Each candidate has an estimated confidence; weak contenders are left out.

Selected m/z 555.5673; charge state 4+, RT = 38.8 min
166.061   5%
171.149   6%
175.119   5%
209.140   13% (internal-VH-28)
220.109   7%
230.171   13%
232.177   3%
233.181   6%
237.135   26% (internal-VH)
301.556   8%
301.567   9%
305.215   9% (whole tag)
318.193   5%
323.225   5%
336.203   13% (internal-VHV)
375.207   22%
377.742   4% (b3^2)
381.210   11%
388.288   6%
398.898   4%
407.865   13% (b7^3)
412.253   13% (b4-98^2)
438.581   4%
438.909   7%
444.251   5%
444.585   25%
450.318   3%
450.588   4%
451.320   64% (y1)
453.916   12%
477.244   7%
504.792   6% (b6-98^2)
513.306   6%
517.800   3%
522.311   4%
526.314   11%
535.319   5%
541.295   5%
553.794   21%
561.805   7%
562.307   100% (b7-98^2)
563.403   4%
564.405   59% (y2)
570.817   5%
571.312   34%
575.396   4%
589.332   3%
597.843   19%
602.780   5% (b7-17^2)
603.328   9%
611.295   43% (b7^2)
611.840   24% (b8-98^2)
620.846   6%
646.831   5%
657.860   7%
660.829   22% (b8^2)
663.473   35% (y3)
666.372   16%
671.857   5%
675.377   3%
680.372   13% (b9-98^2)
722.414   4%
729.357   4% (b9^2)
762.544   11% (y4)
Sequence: (+304.21)-RRHS(+79.97)GQDVHVVLK(+304.21)
Probability: 99%
Error: +2.5 ppm; Matched intensity: 57%; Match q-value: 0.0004; From protein: NSFL1 cofactor p47 (Nsfl1c, Q9CZ44); Measured neutral mass: 2218.240 Da; Residues the ladder does not order: R1-H3, S4-D7

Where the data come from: The sample was prepared from Mus musculus. Sample details: material: brain. Digestion protease: trypsin. The mass spectrometer used was Q Exactive HF, with HCD as the fragmentation method.